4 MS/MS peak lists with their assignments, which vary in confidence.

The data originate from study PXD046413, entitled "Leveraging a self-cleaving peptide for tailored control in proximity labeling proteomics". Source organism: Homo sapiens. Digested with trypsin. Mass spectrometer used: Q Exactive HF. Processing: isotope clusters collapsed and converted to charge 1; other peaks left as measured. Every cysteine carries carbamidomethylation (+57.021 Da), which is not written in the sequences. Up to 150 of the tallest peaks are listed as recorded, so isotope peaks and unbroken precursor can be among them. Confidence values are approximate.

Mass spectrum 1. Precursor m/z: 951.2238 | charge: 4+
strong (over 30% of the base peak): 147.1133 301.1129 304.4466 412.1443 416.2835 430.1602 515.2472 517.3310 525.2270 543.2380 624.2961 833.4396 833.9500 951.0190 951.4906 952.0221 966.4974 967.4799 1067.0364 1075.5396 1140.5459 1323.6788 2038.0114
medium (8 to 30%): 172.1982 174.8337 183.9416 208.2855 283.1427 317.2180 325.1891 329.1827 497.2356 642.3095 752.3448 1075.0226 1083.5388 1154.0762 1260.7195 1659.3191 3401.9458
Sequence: EGDQIVGATIYFDNLQSGEVTQLLNTM(+15.99)GHHTVGLK - 90%
Elemental formula: C165H261N45O56S; Protein's organism: Homo sapiens
Fragment annotation:
147.1133	y1
317.2180	y3
416.2835	y4
517.3310	y5
1323.6788	y12
833.4396	y15(2+)
2038.0114	y19
1083.5388	y20(2+)
430.1602	b4
543.2380	b5
642.3095	b6
1075.0226	y20-NH3(2+)
412.1443	b4-H2O
525.2270	b5-H2O
624.2961	b6-H2O
752.3448	b8-H2O
966.4974	b10-H2O
967.4799	b10-NH3
515.2472	a5
301.1129	internal GDQ
329.1827	internal LQS

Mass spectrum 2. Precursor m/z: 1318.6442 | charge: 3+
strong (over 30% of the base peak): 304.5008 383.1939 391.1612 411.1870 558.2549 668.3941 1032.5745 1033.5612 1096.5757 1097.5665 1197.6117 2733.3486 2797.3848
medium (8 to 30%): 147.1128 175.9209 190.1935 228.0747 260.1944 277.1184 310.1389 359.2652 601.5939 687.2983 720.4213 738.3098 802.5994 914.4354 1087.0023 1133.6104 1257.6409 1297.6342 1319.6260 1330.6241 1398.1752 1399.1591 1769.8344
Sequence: (-17.03)-QEAVFENLDKPGETQVISYEM(+15.99)LHVTPPM(+15.99)SPPDVLK - 90%
Elemental formula: C176H273N41O58S2; Protein's organism: Homo sapiens
Fragment annotation:
147.1128	y1
260.1944	y2
359.2652	y3
668.3941	y6
1096.5757	y10
1197.6117	y11
1257.6409	y22(2+)
2797.3848	y25
411.1870	b4
558.2549	b5
687.2983	b6
914.4354	b8
1032.5745	y10-CH4SO
383.1939	a4
277.1184	internal FE
310.1389	internal PPD
391.1612	internal FEN

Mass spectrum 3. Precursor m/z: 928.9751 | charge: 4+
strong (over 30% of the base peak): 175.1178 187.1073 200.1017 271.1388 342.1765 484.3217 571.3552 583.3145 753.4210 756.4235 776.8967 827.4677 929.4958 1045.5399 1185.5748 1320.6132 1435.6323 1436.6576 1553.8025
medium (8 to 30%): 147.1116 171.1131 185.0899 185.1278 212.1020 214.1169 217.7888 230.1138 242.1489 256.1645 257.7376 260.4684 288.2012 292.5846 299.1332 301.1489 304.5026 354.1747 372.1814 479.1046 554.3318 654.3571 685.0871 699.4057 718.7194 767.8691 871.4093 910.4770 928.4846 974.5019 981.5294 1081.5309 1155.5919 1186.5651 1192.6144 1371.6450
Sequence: AQAALQAVNSVQSGNLALAASAAAVDAGM(+15.99)AM(+15.99)AGQSPVLR - 90%
Elemental formula: C154H262N48O54S2; Protein's organism: Homo sapiens
Fragment annotation:
175.1178	y1
288.2012	y2
484.3217	y4
571.3552	y5
699.4057	y6
827.4677	y8
974.5019	y9
1045.5399	y10
767.8691	y15(2+)
200.1017	b2
271.1388	b3
342.1765	b4
583.3145	b6
654.3571	b7
753.4210	b8
554.3318	y5-NH3
171.1131	internal AV
185.0899	internal SP
185.1278	internal AL
187.1073	internal SV
212.1020	internal AAS-H2O
214.1169	internal VN
230.1138	internal AAS
242.1489	internal LQ
256.1645	internal AAL
301.1489	internal VNS

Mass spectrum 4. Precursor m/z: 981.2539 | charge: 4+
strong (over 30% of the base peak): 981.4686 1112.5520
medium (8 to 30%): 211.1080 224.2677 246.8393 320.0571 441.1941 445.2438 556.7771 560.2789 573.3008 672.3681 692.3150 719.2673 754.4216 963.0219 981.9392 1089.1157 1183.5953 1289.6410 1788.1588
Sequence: FSPLTTNLINLLAENGRLSNTQGVVSAFSTM(+15.99)MSVHR - 30%; alternatively FSPLTTNLINLLAENGRLSNTQGVVSAFSTMM(+15.99)SVHR - 30%; alternatively GAKPQGHIGVDASAPQIGGSITGPSVEVQAPDIDVQGPGSK - 15%
Fragment annotation (best match):
1112.5520	y20(2+)
445.2438	b4